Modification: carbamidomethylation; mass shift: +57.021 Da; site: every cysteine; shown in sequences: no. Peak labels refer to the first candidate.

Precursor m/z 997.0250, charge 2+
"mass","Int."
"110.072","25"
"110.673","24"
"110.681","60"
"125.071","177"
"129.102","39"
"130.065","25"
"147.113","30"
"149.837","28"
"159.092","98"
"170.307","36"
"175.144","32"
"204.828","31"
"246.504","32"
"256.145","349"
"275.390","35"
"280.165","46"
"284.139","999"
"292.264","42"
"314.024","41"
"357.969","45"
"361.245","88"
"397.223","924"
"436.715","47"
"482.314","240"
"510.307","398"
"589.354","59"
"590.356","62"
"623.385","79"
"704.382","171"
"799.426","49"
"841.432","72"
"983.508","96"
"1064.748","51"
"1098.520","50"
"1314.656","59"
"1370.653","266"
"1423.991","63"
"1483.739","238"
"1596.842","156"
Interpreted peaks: 110.07 (imm. H), 129.10 (y1-18), 147.11 (y1), 159.09 (imm. W), 256.15 (a2), 284.14 (b2), 361.25 (y3), 397.22 (b3), 482.31 (a4), 510.31 (b4), 589.35 (y5), 623.39 (b5), 704.38 (y6), 983.51 (y9), 1370.65 (y13), 1483.74 (y14)
Ranking:
#1 PWLLLGSQDAAHDLDTLK [secure]
PTMs: none | Elemental formula: C90H141N23O28 | Calculated mass: 1992.0316 Da | Explained intensity: 76% | From protein: Dual specificity protein phosphatase 19 (DUSP19, Q8WTR2) | Location: 71-88 | Observed mass: 1992.035 Da | Order not fixed by the main ion series: P1-W2, G6-D9, A10-H12, L14-D15, T16-L17

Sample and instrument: The specimen is from Homo sapiens. Digestion enzyme: trypsin. Ions fragmented via HCD.